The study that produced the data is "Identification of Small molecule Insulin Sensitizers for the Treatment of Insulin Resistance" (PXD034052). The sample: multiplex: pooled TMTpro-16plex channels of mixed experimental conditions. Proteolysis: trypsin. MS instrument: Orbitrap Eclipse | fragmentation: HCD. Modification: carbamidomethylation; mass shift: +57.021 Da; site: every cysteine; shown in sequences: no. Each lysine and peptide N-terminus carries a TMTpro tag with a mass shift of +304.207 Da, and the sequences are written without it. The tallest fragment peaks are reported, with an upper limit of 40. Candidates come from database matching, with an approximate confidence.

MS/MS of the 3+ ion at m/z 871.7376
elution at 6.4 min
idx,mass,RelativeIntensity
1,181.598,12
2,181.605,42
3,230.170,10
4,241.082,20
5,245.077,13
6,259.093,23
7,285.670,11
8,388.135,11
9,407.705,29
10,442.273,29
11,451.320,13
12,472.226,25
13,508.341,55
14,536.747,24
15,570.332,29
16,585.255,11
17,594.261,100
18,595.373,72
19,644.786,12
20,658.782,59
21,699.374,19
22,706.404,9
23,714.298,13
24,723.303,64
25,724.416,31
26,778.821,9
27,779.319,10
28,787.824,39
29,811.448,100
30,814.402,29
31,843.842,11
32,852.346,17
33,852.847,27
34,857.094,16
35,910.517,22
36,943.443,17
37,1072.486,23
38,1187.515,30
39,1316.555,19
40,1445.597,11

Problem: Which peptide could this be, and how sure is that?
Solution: {"HQEDEEDEEEEVSESGK": "99%"}

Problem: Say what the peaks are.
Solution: int. EE-H2O = 241.08; int. ED = 245.08; int. EE = 259.09; b2++ = 285.67; int. EEE = 388.14; b4++ = 407.71; b1 = 442.27; y1 = 451.32; b5++ = 472.23; y2 = 508.34; b6++ = 536.75; b2 = 570.33; b7-H2O++ = 585.26; b7++ = 594.26; y3 = 595.37; b8++ = 658.78; b3 = 699.37; y4-H2O = 706.40; b9-H2O++ = 714.30; b9++ = 723.30; y4 = 724.42; b10-H2O++ = 778.82; b10-NH3++ = 779.32; b10++ = 787.82; y5 = 811.45; b4 = 814.40; b11++ = 852.35; b11++ M+1 = 852.85; y6 = 910.52; b5 = 943.44; b6 = 1072.49; b7 = 1187.52; b8 = 1316.56; b9 = 1445.60

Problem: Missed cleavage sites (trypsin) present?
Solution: Zero.